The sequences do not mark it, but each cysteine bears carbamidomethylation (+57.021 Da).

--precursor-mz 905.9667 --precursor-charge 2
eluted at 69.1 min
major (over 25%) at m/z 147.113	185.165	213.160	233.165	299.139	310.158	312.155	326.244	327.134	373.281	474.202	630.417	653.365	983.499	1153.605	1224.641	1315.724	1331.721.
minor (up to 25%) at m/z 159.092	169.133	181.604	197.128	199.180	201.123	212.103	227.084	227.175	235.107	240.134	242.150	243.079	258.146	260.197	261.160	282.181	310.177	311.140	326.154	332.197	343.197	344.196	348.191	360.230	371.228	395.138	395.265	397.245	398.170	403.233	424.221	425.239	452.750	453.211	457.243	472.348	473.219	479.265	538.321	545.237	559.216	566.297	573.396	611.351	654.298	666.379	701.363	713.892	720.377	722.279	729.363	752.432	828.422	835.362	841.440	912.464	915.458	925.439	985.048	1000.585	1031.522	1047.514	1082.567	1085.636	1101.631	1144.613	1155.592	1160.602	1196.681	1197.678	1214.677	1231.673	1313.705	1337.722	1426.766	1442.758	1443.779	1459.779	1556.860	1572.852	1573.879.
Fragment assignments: 147.113 y1 +K | 310.177 y2 +Y | 457.243 y3 +F | 653.365 y5 +PV | 752.432 y6 +V | 912.464 y7 +C | 983.499 y8 +A | 1082.567 y9 +V | 1153.605 y10 +A | 1224.641 y11 +A | 1337.722 y12 +I | 327.134 b2 +YY | 474.202 b3 +F | 729.363 b6 +IAA | 828.422 b7 +V | 299.139 a2 | 701.363 a6 | 242.150 int AAV | 332.197 int FIA | 344.196 int PVF | 403.233 int FIAA | 424.221 int YFI
Suggested sequence: YYFIAAVACVPVFYK [99%]
Mods: only the fixed ones
Molecular formula: C91H127N17O20S
Calculated mass: 1809.9164 Da
Precursor error: +1.4 ppm
Explained intensity: 34%
Bond coverage: 12 of 14
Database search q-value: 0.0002
Species: Drosophila melanogaster

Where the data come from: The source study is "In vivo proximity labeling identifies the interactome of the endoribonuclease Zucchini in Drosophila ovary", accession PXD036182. Organism: Drosophila melanogaster. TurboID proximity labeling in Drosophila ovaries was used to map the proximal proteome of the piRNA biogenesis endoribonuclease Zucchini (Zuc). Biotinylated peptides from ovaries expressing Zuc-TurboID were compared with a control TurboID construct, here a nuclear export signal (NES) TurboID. Recorded for this sample: material: ovary; extract: streptavidin-enriched biotinylated peptides. Proteolysis was carried out with trypsin. These are HCD spectra acquired on Orbitrap Eclipse.